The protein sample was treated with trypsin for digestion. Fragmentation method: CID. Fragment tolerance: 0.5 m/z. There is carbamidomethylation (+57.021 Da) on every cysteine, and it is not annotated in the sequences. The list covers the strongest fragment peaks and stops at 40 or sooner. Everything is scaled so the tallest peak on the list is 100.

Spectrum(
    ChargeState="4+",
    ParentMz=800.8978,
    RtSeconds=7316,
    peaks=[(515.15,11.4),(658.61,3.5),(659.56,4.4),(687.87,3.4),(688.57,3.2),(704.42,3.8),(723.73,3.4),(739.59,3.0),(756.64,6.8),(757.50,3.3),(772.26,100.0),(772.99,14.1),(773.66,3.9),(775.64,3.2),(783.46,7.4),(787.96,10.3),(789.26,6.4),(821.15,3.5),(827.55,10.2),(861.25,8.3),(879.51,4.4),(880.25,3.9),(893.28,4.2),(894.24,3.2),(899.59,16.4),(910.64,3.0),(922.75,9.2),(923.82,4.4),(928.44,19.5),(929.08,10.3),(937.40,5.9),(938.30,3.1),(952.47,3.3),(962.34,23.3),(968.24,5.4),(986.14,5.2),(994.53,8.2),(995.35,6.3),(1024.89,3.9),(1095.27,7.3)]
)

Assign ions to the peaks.
515.15 (y14(3+)) | 659.56 (y6) | 772.26 (y7 or y14(2+)) | 772.99 (y21(3+)) | 879.51 (y16(2+)) | 994.53 (y18(2+))

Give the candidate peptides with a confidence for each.
EGMTSDTYTKVDDSQPAFINDILKVEGVK
Reliability: 99%

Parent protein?
Uncharacterized protein (NWMN_1341, A0A0H3KCR3), residues 24 to 52.

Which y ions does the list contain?
y6, y14, y16, y18 and y21.